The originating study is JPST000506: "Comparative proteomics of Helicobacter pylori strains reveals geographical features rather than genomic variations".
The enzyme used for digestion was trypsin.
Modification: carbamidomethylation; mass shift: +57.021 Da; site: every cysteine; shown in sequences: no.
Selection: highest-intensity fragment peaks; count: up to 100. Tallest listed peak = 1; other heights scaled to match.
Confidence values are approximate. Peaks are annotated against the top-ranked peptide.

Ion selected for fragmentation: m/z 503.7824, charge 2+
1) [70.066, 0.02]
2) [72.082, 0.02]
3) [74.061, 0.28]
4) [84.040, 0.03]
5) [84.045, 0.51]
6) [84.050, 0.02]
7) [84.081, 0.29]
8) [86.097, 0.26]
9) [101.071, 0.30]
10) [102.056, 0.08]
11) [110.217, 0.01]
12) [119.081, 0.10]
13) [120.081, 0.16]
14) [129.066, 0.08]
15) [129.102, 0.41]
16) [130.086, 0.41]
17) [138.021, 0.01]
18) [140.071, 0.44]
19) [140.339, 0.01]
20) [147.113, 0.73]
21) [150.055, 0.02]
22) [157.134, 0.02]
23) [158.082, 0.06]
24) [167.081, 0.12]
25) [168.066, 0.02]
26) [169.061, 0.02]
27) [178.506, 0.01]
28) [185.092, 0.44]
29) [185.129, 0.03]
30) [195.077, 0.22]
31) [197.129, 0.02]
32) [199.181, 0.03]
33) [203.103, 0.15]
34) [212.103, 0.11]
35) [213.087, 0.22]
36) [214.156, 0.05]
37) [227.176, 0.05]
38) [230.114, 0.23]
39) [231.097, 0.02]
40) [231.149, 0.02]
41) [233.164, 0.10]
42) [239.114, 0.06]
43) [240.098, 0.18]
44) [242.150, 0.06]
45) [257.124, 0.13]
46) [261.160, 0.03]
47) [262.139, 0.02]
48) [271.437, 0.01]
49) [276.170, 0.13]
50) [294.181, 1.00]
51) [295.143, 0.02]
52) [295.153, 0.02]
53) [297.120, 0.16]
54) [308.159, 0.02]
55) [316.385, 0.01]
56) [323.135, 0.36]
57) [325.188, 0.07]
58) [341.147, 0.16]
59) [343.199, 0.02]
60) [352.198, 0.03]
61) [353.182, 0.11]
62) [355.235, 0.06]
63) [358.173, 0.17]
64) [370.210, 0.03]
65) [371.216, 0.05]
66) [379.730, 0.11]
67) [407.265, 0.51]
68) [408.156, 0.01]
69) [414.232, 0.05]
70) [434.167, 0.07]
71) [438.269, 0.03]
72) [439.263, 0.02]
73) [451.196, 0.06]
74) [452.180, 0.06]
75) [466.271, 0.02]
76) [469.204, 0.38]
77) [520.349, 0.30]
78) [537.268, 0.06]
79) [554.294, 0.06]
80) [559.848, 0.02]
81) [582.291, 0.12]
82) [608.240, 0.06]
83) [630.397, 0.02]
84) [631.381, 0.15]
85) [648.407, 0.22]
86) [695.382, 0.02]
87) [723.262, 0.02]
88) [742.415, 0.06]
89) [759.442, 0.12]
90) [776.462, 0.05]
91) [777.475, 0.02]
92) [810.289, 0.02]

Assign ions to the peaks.
147.113 y1, 294.181 y2, 407.265 y3, 520.349 y4, 648.407 y5, 776.462 y6, 439.263 y7^2, 231.097 b2, 129.102 y1-18, 130.086 y1-17, 276.170 y2-18, 631.381 y5-17, 759.442 y6-17, 213.087 b2-18, 341.147 b3-18, 469.204 b4-18, 582.291 b5-18, 102.056 a1, 203.103 a2, 199.181 internal II-28, 212.103 internal TQ-18, 214.156 internal QI-28, 227.176 internal II, 230.114 internal TQ, 233.164 internal IF-28, 242.150 internal QI, 257.124 internal QQ, 261.160 internal IF, 355.235 internal QII, 358.173 internal TQQ, 370.210 internal QQI, 74.061 immonium T, 84.045 immonium E-18, 84.081 immonium K-17, 86.097 immonium L/I, 101.071 immonium Q, 120.081 immonium F

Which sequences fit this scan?
ETQQIIFK
Confidence: secure
Close rivals: none

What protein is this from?
C4-type zinc ribbon domain-containing protein (AM496_05450, A0ABD4B5F1, Helicobacter pylori), residues 155 to 162 (shared; other genes: 37).

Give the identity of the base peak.
The m/z 294.181 peak is y2, meaning the last 2 residues (FK), charge 1+.